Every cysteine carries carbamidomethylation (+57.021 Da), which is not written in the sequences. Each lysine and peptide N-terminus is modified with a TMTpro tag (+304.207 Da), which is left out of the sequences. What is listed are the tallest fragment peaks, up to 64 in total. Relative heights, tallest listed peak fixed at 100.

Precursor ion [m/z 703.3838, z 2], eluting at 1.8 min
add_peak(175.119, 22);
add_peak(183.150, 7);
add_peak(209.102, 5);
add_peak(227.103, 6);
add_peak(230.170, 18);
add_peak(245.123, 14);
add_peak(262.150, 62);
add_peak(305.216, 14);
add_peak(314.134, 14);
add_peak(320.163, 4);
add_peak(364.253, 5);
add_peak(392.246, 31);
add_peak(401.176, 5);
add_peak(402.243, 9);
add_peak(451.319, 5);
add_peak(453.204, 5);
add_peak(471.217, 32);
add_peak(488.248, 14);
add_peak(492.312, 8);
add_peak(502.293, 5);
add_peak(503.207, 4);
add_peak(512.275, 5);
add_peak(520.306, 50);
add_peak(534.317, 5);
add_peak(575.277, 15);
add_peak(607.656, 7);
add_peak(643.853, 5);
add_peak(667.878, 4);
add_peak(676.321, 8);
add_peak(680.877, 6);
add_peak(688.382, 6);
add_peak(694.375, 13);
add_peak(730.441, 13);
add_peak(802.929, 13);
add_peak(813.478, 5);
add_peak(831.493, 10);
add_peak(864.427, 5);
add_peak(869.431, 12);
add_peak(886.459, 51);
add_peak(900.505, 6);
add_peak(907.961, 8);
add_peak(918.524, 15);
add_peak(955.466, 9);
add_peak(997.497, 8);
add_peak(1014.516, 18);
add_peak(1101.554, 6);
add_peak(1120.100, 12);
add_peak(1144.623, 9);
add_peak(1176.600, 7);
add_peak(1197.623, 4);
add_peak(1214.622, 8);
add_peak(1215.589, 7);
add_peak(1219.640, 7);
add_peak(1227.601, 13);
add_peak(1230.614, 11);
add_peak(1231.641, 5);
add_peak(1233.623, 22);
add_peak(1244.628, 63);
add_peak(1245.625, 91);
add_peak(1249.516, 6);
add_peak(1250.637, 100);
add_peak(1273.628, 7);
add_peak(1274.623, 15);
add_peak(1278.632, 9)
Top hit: SQPLTSPESR 0.99
PTMs: only the fixed ones | Chemical formula: C53[13C]7H101N15[15N]2O21 | Calculated mass: 1404.7533 Da | Precursor error: -0.2 ppm | Explained intensity: 48% | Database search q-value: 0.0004 | From protein: Utrophin (UTRN, P46939) | Position in protein: 1400-1409 | Organism: Homo sapiens | Neutral mass: 1404.753 Da | Residues whose order the peaks leave open: P3-L4, P7-E8
Annotation:
m/z 175.119: y1
m/z 227.103: int(PE)
m/z 245.123: y2-NH3
m/z 262.150: y2
m/z 305.216: whole tag
m/z 314.134: int(SPE)
m/z 364.253: a1
m/z 392.246: b1
m/z 471.217: y4-NH3
m/z 488.248: y4
m/z 492.312: a2
m/z 502.293: b2-H2O
m/z 520.306: b2
m/z 575.277: y5
m/z 676.321: y6
m/z 694.375: parent-H2O^2+
m/z 730.441: b4
m/z 813.478: b5-H2O
m/z 831.493: b5
m/z 869.431: y8-NH3
m/z 886.459: y8
m/z 900.505: b6-H2O
m/z 918.524: b6
m/z 997.497: y9-NH3
m/z 1014.516: y9
m/z 1144.623: b8
m/z 1214.622: b9-NH3
m/z 1231.641: b9

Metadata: Species of origin: Homo sapiens. Protein digestion was performed with trypsin. MS/MS on Orbitrap Astral, fragmentation by HCD.